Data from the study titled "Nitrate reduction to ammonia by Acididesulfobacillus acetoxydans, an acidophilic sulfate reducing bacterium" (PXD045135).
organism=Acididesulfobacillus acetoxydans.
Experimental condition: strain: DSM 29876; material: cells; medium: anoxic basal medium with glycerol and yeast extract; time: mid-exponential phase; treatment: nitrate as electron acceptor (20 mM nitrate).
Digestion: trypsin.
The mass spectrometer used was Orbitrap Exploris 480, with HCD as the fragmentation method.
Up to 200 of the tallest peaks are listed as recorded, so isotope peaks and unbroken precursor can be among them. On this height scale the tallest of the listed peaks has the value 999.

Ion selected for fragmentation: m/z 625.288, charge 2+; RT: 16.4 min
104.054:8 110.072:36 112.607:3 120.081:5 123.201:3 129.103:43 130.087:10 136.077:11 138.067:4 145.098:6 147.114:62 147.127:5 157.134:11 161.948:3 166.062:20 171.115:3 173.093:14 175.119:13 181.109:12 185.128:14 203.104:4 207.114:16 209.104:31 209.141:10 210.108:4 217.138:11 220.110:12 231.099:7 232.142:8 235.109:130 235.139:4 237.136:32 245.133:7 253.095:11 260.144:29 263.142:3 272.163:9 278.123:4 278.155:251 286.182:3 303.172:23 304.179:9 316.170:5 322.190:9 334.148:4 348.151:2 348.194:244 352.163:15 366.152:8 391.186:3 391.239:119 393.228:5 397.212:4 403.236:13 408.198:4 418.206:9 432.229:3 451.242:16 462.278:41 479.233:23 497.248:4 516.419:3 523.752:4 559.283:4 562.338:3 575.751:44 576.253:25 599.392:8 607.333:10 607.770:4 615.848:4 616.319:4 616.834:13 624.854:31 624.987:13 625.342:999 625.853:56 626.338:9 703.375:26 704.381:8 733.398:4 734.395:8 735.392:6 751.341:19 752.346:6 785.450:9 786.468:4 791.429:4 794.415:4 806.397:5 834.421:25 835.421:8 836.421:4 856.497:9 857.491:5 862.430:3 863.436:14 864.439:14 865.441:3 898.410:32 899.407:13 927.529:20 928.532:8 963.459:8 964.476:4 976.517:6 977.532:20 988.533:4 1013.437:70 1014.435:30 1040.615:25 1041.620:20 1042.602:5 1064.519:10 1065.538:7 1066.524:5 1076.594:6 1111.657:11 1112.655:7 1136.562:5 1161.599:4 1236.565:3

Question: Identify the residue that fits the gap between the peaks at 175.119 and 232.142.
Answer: With a residue mass of 57.021, glycine (G) matches the gap of 57.023.

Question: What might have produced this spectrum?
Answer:
#1 VHDFGFEGEGR (prob. 0.99)

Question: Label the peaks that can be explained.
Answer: y1 175.119, y2 232.142, y4 418.206, y7 751.341, y8 898.410, y9 1013.437, y10²⁺ 575.751, b2 237.136, b3 352.163, b3-H2O 334.148, a2 209.141, imm H 110.072, imm F 120.081, y10²⁺ 13C 576.253, y7 13C 752.346, y8 13C 899.407, y9 13C 1014.435

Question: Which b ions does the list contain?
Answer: b2 and b3.